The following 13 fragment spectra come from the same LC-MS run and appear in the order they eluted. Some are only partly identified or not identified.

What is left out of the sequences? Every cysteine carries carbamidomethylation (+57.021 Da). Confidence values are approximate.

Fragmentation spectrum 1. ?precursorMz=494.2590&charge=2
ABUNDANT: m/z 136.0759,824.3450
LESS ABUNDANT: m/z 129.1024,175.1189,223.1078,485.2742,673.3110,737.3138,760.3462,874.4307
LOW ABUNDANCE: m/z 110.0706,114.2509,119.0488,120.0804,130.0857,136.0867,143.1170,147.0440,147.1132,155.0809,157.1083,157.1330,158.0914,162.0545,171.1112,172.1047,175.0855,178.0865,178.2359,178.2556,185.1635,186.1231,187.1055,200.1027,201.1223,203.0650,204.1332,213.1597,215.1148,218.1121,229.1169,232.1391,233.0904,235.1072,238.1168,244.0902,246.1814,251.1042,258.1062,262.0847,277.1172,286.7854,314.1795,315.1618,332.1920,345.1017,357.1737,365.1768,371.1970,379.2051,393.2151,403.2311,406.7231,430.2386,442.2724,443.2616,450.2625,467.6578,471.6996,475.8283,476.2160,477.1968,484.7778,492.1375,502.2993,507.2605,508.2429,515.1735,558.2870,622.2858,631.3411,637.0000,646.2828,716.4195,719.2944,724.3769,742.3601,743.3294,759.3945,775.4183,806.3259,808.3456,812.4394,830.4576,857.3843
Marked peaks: 129.1024 = y1-18 | 130.0857 = y1-17 | 147.1132 = y1 | 186.1231 = y2-18 | 187.1055 = y2-17 | 201.1223 = a2 | 204.1332 = y2 | 229.1169 = b2 | 314.1795 = y3-18 | 315.1618 = y3-17 | 332.1920 = y3 | 357.1737 = b3 | 371.1970 = y7-18^2+ | 403.2311 = y4 | 485.2742 = y5-17 | 502.2993 = y5 | 631.3411 = y6 | 742.3601 = y7-17 | 759.3945 = y7 | 857.3843 = y8-17 | 874.4307 = y8
ID: LDQEVAQGK 99%
Matched intensity: 20%
Likely co-fragmented peptide: YSDDNM(ox)VK, charge 2, m/z 494.21; its peaks: 246.1814 = y2 | 251.1042 = b2 | 393.2151 = y3 | 507.2605 = y4 | 622.2858 = y5 | 737.3138 = y6 | 824.3450 = y7

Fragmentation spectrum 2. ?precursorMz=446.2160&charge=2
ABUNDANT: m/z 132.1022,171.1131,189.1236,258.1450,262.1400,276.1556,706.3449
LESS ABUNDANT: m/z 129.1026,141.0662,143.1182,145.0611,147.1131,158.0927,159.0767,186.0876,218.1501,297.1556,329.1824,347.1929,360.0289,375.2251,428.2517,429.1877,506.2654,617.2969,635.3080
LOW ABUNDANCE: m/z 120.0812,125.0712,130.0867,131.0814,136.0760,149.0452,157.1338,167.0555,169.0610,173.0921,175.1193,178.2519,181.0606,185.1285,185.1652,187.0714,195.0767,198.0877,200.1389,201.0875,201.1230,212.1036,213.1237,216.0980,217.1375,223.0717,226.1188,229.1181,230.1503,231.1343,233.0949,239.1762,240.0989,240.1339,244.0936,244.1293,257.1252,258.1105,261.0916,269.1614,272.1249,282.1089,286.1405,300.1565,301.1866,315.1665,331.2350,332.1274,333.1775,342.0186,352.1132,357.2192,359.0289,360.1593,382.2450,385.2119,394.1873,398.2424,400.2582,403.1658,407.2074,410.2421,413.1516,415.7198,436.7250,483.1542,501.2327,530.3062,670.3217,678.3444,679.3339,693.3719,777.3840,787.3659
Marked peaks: 129.1026 = y1-18 | 130.0867 = y1-17 | 147.1131 = y1 | 158.0927 = a2 | 169.0610 = b2-17 | 186.0876 = b2 | 240.0989 = b3-17 | 244.1293 = y2-18 | 257.1252 = b3 | 262.1400 = y2 | 272.1249 = int AAE | 332.1274 = int AEM | 360.1593 = int MID | 375.2251 = y3 | 403.1658 = int AAEM | 506.2654 = y4 | 617.2969 = y5-18 | 635.3080 = y5 | 706.3449 = y6 | 777.3840 = y7
ID: NAAEMIDK 99%
Matched intensity: 26%

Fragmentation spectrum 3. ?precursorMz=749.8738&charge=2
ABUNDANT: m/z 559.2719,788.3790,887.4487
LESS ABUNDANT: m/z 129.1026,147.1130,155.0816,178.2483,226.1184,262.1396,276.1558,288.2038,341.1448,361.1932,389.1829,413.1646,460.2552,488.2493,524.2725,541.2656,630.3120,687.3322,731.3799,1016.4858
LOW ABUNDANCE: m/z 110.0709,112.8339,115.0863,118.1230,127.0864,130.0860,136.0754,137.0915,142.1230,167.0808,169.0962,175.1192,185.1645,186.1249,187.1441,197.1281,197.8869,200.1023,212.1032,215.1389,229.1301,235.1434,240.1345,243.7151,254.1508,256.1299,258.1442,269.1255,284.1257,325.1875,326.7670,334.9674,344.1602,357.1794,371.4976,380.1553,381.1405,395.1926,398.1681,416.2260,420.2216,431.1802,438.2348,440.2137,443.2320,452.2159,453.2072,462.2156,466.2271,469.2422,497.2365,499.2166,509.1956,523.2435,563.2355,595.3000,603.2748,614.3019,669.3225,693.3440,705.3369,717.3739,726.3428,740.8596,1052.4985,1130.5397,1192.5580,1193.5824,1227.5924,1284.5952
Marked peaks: 127.0864 = int GP-28 | 129.1026 = y1-18 | 130.0860 = y1-17 | 147.1130 = y1 | 155.0816 = int GP | 169.0962 = int AP | 187.1441 = a2 | 197.1281 = b2-18 | 212.1032 = int PN | 215.1389 = b2 | 226.1184 = int GAP | 254.1508 = b3-18 | 256.1299 = int TGP | 258.1442 = y2-18 | 269.1255 = int GPN | 276.1558 = y2 | 284.1257 = int PGE | 341.1448 = int PNE | 398.1681 = int GPNE | 413.1646 = int PGEE | 440.2137 = int PNEV | 462.2156 = y4 | 466.2271 = b5-17 | 541.2656 = y5-18 | 559.2719 = y5 | 614.3019 = y12^2+ | 630.3120 = y6 | 669.3225 = y7-18 | 687.3322 = y7 | 693.3440 = y14^2+ | 740.8596 = precursor-18^2+ | 788.3790 = y8 | 887.4487 = y9 | 1016.4858 = y10 | 1130.5397 = y11 | 1227.5924 = y12 | 1284.5952 = y13
ID: LTGPNEVTGAPGEEK 99%
Matched intensity: 59%

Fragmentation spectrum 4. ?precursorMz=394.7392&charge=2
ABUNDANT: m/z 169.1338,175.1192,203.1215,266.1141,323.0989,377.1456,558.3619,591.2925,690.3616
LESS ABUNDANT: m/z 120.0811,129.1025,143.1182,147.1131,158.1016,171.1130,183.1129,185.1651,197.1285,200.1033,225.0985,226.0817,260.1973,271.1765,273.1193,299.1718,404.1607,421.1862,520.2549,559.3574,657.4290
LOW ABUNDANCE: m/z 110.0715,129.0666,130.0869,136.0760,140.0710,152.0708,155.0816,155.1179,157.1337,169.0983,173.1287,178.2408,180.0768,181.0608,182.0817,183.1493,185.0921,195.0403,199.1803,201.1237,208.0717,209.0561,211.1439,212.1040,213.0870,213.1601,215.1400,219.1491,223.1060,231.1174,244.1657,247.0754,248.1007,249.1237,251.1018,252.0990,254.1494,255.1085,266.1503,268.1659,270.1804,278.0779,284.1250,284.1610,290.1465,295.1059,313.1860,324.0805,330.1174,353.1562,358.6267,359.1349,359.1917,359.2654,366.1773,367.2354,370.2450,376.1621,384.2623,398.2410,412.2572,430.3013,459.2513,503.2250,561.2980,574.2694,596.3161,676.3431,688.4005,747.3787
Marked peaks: 129.1025 = y1-18 | 130.0869 = y1-17 | 147.1131 = y1 | 203.1215 = a2 | 231.1174 = b2 | 260.1973 = y2 | 359.2654 = y3 | 430.3013 = y4 | 558.3619 = y6 | 657.4290 = y7
ID: MVGAAVLK 90%
Matched intensity: 14%

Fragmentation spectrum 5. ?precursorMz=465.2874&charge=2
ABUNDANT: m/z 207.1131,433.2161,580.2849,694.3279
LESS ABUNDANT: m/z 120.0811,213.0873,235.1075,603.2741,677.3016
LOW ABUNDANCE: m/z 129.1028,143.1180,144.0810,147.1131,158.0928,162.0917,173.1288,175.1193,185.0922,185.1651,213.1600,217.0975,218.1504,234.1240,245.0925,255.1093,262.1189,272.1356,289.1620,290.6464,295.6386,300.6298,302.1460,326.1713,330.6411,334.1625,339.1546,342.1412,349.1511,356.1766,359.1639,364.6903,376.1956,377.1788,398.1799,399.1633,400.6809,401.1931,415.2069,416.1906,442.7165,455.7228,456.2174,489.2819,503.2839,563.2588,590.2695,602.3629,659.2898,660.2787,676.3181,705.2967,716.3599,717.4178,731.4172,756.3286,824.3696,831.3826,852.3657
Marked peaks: 129.1028 = y1-18 | 147.1131 = y1 | 185.1651 = a2 | 213.1600 = b2 | 218.1504 = y2 | 503.2839 = y5 | 717.4178 = y7
ID: VILTADVAK 90%
Matched intensity: 5%
Likely co-fragmented peptide: SFNFGSNR, charge 2, m/z 464.72; its peaks: 175.1193 = y1 | 235.1075 = b2 | 289.1620 = y2 | 349.1511 = b3 | 376.1956 = y3 | 433.2161 = y4 | 580.2849 = y5 | 694.3279 = y6

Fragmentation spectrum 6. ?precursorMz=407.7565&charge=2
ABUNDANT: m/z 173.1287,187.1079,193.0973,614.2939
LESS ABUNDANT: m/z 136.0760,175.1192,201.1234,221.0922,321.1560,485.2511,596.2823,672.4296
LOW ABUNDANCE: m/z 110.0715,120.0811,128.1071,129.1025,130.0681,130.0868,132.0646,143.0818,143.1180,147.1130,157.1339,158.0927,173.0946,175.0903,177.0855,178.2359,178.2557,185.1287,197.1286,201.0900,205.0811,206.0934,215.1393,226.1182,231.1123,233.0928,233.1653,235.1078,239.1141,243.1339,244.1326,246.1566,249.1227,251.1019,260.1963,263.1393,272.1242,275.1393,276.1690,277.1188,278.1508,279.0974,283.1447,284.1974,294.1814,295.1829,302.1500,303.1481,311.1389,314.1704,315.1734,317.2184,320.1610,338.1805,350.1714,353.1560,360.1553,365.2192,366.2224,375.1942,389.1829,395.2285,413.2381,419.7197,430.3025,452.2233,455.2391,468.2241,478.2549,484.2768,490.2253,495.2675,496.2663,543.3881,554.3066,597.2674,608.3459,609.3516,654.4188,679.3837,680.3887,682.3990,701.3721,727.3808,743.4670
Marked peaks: 129.1025 = y1-18 | 130.0868 = y1-17 | 143.0818 = b2 | 147.1130 = y1 | 244.1326 = a3 | 260.1963 = y2 | 272.1242 = b3 | 317.2184 = y3 | 430.3025 = y4 | 543.3881 = y5 | 654.4188 = y6-18 | 672.4296 = y6 | 743.4670 = y7
ID: AAEILGLK 90%
Matched intensity: 10%

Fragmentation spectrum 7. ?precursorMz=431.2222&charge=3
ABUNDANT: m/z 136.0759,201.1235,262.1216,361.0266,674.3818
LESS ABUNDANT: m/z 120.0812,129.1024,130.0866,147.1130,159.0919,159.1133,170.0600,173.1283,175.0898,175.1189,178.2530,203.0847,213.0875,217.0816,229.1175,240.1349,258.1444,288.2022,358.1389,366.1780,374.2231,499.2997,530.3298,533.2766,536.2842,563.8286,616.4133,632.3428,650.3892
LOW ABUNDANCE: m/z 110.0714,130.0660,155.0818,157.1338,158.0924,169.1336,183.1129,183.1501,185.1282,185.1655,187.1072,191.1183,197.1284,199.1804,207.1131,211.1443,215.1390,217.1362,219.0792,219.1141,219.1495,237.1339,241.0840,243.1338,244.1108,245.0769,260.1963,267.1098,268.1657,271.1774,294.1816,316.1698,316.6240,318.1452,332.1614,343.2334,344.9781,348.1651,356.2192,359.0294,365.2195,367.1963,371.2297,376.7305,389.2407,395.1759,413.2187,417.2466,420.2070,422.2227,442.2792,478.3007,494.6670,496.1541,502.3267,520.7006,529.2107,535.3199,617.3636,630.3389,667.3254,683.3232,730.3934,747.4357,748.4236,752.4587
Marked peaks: 110.0714 = imm(H) | 120.0812 = imm(F) | 129.1024 = y1-18 | 130.0866 = y1-17 | 147.1130 = y1 | 183.1129 = y3^2+ | 237.1339 = b2 | 240.1349 = b4^2+ | 294.1816 = y2 | 348.1651 = b3-18 | 365.2195 = y3 | 366.1780 = b3 | 478.3007 = y4 | 536.2842 = b5 | 667.3254 = b6
ID: VHELGMM(ox)IAFK 65%; alternatively VHELGM(ox)MIAFK 25%

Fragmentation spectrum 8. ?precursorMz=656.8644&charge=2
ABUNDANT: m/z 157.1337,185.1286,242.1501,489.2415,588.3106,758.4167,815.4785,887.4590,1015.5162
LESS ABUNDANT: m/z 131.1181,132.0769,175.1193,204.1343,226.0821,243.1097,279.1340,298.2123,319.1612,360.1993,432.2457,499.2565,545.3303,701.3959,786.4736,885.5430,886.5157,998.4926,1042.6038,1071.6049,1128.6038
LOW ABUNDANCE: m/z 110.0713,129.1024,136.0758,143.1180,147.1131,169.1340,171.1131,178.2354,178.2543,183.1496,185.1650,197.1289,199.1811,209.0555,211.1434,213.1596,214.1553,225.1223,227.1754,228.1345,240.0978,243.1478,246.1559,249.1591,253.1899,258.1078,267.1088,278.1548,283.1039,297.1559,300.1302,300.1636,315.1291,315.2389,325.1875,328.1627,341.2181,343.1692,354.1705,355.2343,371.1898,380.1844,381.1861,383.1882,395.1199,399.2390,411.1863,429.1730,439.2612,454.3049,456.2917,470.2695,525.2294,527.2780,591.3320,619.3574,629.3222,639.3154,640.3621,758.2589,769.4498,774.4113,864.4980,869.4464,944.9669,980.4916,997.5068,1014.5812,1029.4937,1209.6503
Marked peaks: 143.1180 = int GL-28 | 157.1337 = a2 | 171.1131 = int GL | 175.1193 = y1 | 185.1286 = b2 | 185.1650 = int LV-28 | 199.1811 = int LL-28 | 213.1596 = int LV | 214.1553 = int LQ-28 | 227.1754 = int LL | 240.0978 = int QE-18 | 242.1501 = int LQ | 246.1559 = y2 | 258.1078 = int QE | 298.2123 = b3 | 315.1291 = int QEG | 343.1692 = y3-17 | 355.2343 = int LLQ | 360.1993 = y3 | 371.1898 = int LQE | 489.2415 = y4 | 499.2565 = y9-18^2+ | 588.3106 = y5 | 701.3959 = y6 | 758.4167 = y7 | 869.4464 = y8-18 | 887.4590 = y8 | 997.5068 = y9-18 | 998.4926 = y9-17 | 1015.5162 = y9 | 1128.6038 = y10
ID: ALLQEGLVENAR 99%
Matched intensity: 55%
Likely co-fragmented peptide: NQGEVQIIIDGK, charge 2, m/z 657.36; its peaks: 147.1131 = y1 | 204.1343 = y2 | 243.1097 = b2 | 300.1302 = b3 | 319.1612 = y3 | 429.1730 = b4 | 432.2457 = y4 | 545.3303 = y5 | 786.4736 = y7 | 885.5430 = y8 | 1014.5812 = y9 | 1071.6049 = y10

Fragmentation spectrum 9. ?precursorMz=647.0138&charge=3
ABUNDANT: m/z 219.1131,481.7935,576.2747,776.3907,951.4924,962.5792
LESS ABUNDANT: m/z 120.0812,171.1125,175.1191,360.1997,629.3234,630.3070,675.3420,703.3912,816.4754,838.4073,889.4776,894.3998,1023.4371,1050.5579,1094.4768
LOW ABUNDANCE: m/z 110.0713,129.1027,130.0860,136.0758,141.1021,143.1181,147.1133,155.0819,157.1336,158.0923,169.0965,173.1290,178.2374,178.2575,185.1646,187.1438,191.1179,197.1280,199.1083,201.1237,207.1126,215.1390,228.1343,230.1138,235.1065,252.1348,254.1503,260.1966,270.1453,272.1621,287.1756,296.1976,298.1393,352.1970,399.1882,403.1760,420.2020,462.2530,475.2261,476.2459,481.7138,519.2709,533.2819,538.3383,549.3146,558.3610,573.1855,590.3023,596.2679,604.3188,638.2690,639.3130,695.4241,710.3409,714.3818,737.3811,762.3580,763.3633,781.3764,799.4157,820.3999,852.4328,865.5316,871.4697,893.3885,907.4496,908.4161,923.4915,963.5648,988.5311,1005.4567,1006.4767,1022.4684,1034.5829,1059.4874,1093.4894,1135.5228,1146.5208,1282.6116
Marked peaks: 110.0713 = imm(H) | 158.0923 = y1-17 | 173.1290 = a2 | 175.1191 = y1 | 201.1237 = b2 | 254.1503 = b3-18 | 272.1621 = b3 | 360.1997 = y3 | 475.2261 = y4 | 476.2459 = b10^2+ | 576.2747 = y5 | 639.3130 = b6 | 675.3420 = y6 | 710.3409 = b7 | 776.3907 = y7 | 820.3999 = b9-18 | 838.4073 = b9 | 871.4697 = y8-18 | 889.4776 = y8 | 923.4915 = a10 | 951.4924 = b10 | 1050.5579 = b11
ID: VTAEHTAAGLVITVTDQGR 99%
Matched intensity: 30%

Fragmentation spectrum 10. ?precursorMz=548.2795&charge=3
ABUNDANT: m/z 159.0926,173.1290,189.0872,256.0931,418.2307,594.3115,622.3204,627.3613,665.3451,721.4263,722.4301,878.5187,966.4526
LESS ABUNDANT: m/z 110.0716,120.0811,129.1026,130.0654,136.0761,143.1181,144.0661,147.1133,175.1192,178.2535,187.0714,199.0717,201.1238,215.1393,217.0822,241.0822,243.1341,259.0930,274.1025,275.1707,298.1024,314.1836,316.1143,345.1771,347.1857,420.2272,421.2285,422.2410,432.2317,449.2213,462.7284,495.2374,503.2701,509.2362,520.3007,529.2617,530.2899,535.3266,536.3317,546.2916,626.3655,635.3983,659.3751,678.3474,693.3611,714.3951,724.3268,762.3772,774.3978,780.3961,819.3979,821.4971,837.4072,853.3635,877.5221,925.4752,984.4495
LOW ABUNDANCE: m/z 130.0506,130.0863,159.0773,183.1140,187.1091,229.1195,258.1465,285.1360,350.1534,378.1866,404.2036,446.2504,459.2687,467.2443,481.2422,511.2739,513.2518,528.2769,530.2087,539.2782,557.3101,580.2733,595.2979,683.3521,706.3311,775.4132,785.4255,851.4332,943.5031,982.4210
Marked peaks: 110.0716 = imm(H) | 120.0811 = imm(F) | 129.1026 = y1-18 | 130.0863 = y1-17 | 147.1133 = y1 | 159.0926 = imm(W) | 201.1238 = a2 | 229.1195 = b2 | 258.1465 = y2-18 | 418.2307 = y4 | 495.2374 = b4-18 | 513.2518 = b4 | 528.2769 = y5-18 | 529.2617 = y5-17 | 546.2916 = y5 | 594.3115 = b5-18 | 659.3751 = y6 | 665.3451 = b6-18 | 683.3521 = b6 | 774.3978 = y7 | 851.4332 = b7-18 | 966.4526 = b8-18 | 984.4495 = b8
ID: EVFHVAWDLQAAEK 99%
Matched intensity: 27%
Likely co-fragmented peptide: DTGVSVLFGAK, charge 2, m/z 547.30; its peaks: 217.0822 = b2 | 274.1025 = b3 | 275.1707 = y3 | 422.2410 = y4 | 535.3266 = y5 | 721.4263 = y7 | 877.5221 = y9

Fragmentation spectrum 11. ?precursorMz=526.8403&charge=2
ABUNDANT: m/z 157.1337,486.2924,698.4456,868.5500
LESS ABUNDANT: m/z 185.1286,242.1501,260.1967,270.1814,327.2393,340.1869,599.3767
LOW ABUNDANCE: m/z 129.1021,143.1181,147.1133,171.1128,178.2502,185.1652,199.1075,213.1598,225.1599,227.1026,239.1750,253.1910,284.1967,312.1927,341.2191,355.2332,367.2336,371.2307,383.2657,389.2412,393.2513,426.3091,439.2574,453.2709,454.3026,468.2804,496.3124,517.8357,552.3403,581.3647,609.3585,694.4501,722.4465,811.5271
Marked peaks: 129.1021 = y1-18 | 143.1181 = int IG-28 | 147.1133 = y1 | 157.1337 = a2 | 171.1128 = int IG | 185.1286 = b2 | 185.1652 = int LV-28 | 199.1075 = int PE-28 | 213.1598 = int LV | 227.1026 = int PE | 242.1501 = b3 | 260.1967 = y2 | 270.1814 = int GLV | 284.1967 = int IGL | 327.2393 = a4 | 340.1869 = int LPE | 355.2332 = b4 | 371.2307 = y3-18 | 383.2657 = int IGLV | 389.2412 = y3 | 426.3091 = a5 | 439.2574 = int VLPE | 453.2709 = int LPEL | 454.3026 = b5 | 468.2804 = y4-18 | 486.2924 = y4 | 517.8357 = precursor-18^2+ | 581.3647 = y5-18 | 599.3767 = y5 | 698.4456 = y6 | 811.5271 = y7 | 868.5500 = y8
ID: AIGLVLPELK 99%
Matched intensity: 93%

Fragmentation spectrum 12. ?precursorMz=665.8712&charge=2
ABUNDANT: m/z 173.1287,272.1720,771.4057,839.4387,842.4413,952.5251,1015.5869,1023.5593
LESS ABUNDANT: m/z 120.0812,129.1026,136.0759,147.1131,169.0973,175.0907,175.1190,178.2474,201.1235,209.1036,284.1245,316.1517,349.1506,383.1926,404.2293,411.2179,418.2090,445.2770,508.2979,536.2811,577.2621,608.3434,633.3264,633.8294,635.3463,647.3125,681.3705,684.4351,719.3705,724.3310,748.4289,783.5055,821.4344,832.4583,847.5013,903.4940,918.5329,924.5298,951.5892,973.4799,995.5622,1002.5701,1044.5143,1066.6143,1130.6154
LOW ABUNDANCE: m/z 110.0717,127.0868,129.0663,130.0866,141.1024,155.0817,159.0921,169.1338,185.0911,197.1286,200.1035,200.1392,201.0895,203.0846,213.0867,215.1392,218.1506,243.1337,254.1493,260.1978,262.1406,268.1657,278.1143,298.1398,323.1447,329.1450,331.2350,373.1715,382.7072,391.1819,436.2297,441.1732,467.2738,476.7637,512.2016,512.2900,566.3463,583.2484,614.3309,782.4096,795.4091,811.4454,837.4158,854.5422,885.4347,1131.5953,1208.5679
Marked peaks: 129.1026 = y1-18 | 130.0866 = y1-17 | 147.1131 = y1 | 173.1287 = a2 | 201.1235 = b2 | 268.1657 = int PAV | 284.1245 = int DPA | 298.1398 = b3-18 | 316.1517 = b3 | 383.1926 = int VDPA | 508.2979 = y9^2+ | 635.3463 = y5 | 684.4351 = y6-64 | 748.4289 = y6 | 847.5013 = y7 | 854.5422 = y8-64 | 918.5329 = y8 | 951.5892 = y9-64 | 1015.5869 = y9 | 1066.6143 = y10-64 | 1130.6154 = y10
ID: TVDPAVLEM(ox)LVK 99%
Matched intensity: 28%
Likely co-fragmented peptide: RPVNVDTGLAMAYYNALK, charge 3, m/z 666.02; its peaks: 260.1978 = y2 | 331.2350 = y3 | 445.2770 = y4 | 467.2738 = b4 | 566.3463 = b5 | 608.3434 = y5 | 681.3705 = b6 | 771.4057 = y6 | 839.4387 = b8 | 842.4413 = y7 | 952.5251 = b9 | 973.4799 = y8 | 1023.5593 = b10 | 1044.5143 = y9

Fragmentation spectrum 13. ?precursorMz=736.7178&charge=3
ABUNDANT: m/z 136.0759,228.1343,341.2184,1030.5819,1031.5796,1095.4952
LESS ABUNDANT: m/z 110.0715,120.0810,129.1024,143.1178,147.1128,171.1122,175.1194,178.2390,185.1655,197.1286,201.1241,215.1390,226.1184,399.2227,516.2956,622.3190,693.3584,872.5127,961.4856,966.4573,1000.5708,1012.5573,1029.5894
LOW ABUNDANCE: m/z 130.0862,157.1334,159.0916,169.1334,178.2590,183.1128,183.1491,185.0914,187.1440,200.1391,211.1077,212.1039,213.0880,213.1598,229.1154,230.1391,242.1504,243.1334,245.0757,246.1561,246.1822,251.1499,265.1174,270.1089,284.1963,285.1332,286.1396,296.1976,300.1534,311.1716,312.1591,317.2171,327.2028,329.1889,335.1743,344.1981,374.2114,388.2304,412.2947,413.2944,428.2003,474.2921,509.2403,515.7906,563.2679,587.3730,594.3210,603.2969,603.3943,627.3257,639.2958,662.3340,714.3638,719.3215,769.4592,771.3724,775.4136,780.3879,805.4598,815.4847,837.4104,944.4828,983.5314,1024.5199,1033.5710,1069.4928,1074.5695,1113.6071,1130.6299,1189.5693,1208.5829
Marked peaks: 110.0715 = imm(H) | 129.1024 = y1-18 | 130.0862 = y1-17 | 147.1128 = y1 | 215.1390 = a2 | 243.1334 = b2 | 246.1822 = y2 | 286.1396 = int GEV | 474.2921 = y4 | 509.2403 = b4 | 587.3730 = y5 | 594.3210 = a5 | 622.3190 = b5 | 693.3584 = b6 | 780.3879 = b7 | 815.4847 = y7 | 837.4104 = b8 | 872.5127 = y8 | 966.4573 = b9 | 983.5314 = y9-17 | 1000.5708 = y9 | 1095.4952 = b10 | 1208.5829 = b11
ID: LEEHLASGEEIQGEVIEVVK 99%
Matched intensity: 22%
Likely co-fragmented peptide: GILDIGEIVDVDSK, charge 2, m/z 736.90; its peaks: 171.1122 = b2 | 284.1963 = b3 | 399.2227 = b4 | 563.2679 = y5 | 662.3340 = y6 | 961.4856 = y9 | 1074.5695 = y10

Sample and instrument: Organism of origin: Moorella thermoacetica ATCC 39073. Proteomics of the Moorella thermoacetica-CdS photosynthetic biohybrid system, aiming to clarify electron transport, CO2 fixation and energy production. The proteins had been digested by trypsin. Precursors were fragmented using HCD; instrument: Orbitrap Fusion Lumos.